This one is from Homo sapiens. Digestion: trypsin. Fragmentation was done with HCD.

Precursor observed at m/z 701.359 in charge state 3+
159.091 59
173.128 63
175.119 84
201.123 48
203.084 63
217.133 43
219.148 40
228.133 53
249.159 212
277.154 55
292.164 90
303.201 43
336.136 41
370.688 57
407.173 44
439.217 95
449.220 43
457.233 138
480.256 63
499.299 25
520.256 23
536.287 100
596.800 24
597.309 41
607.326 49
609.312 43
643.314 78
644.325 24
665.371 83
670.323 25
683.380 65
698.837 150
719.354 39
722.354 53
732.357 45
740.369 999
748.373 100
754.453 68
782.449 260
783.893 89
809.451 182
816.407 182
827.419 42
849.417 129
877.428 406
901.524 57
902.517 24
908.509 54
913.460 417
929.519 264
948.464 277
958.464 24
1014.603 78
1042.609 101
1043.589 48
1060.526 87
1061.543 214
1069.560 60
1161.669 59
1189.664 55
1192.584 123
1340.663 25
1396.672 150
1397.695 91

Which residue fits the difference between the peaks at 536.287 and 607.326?
They sit 71.039 apart, and that matches alanine (A) (residue mass 71.037).

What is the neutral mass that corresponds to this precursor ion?
With 1.00728 as the proton mass, (m/z − 1.00728) × 3 = 2101.055 Da.

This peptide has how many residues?
A total of 18 residues.

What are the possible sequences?
LYKMAVGFMLAHPYGFTR
How sure: 0.99

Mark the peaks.
ion	m/z
y1+	175.119
internal MA	203.084
internal AVG	228.133
a2+	249.159
b2+	277.154
internal YK	292.164
internal GFM	336.136
y6++	370.688
y7++	439.217
internal GFML	449.220
y4+	480.256
b4+	536.287
y10++	596.800
b5+	607.326
y16+++	609.312
y5+	643.314
y11++	670.323
y12++	698.837
y6-H2O+	722.354
y6+	740.369
y13++	748.373
y14++	783.893
y15++	849.417
y7+	877.428
y16++	913.460
y8+	948.464
y9+	1061.543
y10+	1192.584
y12+	1396.672